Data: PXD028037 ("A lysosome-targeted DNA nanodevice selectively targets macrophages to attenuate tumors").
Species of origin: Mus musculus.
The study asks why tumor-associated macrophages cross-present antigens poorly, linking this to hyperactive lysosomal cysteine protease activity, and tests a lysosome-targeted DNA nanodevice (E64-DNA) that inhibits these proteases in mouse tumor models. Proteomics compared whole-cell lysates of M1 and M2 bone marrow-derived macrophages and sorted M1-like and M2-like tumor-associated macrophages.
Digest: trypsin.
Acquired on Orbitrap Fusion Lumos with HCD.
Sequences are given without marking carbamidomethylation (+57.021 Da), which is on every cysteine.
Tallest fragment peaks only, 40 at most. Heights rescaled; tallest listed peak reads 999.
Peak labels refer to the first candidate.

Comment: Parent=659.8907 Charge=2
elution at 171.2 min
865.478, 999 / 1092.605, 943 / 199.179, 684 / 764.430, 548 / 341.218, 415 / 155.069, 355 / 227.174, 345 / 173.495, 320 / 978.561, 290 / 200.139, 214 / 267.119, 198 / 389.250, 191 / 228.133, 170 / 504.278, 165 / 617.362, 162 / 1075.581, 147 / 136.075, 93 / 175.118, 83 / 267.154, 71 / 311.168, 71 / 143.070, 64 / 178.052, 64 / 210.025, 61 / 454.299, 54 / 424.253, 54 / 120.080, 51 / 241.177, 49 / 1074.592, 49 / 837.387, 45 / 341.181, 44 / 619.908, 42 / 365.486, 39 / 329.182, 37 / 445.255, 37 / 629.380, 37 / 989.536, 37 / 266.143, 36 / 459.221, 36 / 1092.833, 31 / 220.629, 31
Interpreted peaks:
120.080: imm. F
175.118: y1
199.179: a2
200.139: internal-IN-CO
227.174: b2
228.133: internal-IN
329.182: internal-NLT
341.218: b3
389.250: y3
454.299: b4
504.278: y4
617.362: y5
764.430: y6
865.478: y7
978.561: y8
1074.592: y9-H2O
1075.581: y9-NH3
1092.605: y9
Interpretation: LINLTFLDLTR (firm, 99%)
Theoretical neutral mass: 1317.7656 Da
Precursor mass error: +0.9 ppm
Share of listed intensity explained: 75%
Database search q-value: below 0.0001